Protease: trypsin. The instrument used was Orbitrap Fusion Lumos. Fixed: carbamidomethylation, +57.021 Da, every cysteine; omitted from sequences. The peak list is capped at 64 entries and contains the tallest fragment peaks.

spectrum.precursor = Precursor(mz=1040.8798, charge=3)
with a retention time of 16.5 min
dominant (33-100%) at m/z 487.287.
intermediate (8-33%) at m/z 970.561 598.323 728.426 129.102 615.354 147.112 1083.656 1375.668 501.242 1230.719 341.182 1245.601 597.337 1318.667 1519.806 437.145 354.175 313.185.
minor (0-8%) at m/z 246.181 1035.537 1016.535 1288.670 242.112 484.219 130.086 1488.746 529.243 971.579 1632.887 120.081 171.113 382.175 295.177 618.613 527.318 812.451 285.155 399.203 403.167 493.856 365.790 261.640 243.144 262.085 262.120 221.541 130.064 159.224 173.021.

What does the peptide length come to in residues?
28 residues.

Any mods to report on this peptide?
Modifications to report: none.

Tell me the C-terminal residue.
That is lysine (K).

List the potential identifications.
* IGNNFMDGLKDGIILCEFINKLQPGSVK 0.99

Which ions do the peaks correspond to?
[(120.08, "immonium F"), (129.10, "y1-H2O"), (130.09, "y1-NH3"), (147.11, "y1"), (171.11, "b2"), (242.11, "internal-PGS"), (243.14, "internal-NK"), (246.18, "y2"), (262.12, "internal-NF"), (285.16, "b3"), (341.18, "internal-PGSV"), (382.18, "b4-NH3"), (399.20, "b4"), (403.17, "internal-LCE"), (437.15, "internal-CEF"), (487.29, "y5"), (529.24, "b5-NH3"), (597.34, "y6-H2O"), (598.32, "y6-NH3"), (615.35, "y6"), (728.43, "y7"), (970.56, "y9"), (1083.66, "y10"), (1230.72, "y11"), (1375.67, "b13"), (1488.75, "b14"), (1519.81, "y13"), (1632.89, "y14")]

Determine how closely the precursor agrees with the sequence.
Expected m/z 1040.8789; deviation +0.9 ppm.